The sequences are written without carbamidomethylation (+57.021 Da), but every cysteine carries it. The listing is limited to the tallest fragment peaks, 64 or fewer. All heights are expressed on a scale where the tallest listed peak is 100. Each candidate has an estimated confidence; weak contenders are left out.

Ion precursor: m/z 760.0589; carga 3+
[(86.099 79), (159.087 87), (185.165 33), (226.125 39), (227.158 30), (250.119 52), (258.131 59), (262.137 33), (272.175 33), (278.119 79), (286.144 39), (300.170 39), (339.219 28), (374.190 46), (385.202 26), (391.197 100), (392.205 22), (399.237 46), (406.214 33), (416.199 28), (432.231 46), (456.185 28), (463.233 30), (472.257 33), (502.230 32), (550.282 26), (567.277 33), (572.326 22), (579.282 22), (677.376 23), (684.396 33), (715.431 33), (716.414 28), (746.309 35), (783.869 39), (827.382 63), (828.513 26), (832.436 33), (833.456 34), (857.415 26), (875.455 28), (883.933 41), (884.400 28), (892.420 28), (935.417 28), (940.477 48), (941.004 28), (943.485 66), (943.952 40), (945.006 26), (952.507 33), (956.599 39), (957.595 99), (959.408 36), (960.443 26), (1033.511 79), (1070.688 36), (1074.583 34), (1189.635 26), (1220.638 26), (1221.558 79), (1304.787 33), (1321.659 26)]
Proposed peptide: VLWLLSFDDDKNTLADAVDK
Conf.: fairly high, 90%
Modified residues: none | Calculated mass: 2277.1529 Da | Error: +0.9 ppm | Explained intensity: 21% | Bond coverage: 8 of 19 | Source protein: Transformation/transcription domain-associated protein (TRRAP, Q9Y4A5) | Protein positions: 3202-3221 | Protein's organism: Homo sapiens | Precursor neutral mass: 2277.155 Da | Order not shown by the fragments: V1-L2, F7-D10, K11-N12, T13-V18, D19-K20
Fragment annotation: Imm-L/I (86.099), y18++ (1033.511), y15++ (827.382), y17++ (940.477), b3 (399.237), y16++ (883.933), y14++ (783.869), y10 (1074.583), y2 (262.137), a2 (185.165), y8 (832.436)

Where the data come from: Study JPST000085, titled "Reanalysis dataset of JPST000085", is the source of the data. The sample originates from Homo sapiens. Recorded for this sample: strain: 585A1 induced pluripotent stem cell line; material: cells. Digestion: trypsin. Tandem mass spectra were obtained on TripleTOF 5600.